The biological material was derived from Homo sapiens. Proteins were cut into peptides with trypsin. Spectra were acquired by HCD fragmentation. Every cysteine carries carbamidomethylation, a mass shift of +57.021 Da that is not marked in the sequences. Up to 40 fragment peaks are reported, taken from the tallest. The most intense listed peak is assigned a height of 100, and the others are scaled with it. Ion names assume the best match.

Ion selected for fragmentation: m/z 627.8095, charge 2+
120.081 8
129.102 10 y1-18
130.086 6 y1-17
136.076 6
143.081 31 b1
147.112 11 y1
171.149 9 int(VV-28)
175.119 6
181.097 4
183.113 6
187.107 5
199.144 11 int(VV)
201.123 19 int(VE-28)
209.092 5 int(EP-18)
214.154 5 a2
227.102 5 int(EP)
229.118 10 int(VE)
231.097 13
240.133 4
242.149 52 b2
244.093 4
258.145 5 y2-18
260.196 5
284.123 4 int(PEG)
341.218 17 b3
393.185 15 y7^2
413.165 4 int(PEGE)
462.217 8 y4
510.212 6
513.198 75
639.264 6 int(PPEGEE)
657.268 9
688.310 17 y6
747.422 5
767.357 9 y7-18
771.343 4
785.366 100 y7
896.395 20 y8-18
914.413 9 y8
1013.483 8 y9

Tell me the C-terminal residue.
Lysine, written K.

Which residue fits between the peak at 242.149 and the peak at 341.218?
Observed difference: 99.069. Matching residue: valine (V). Residue mass: 99.068.

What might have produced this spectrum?
[Carbamyl]-VVVEPPEGEEK (very strong, 99%)

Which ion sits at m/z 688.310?
m/z 688.310, ion y6, the last 6 residues (PEGEEK), charge 1+.

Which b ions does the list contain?
b1, b2 and b3.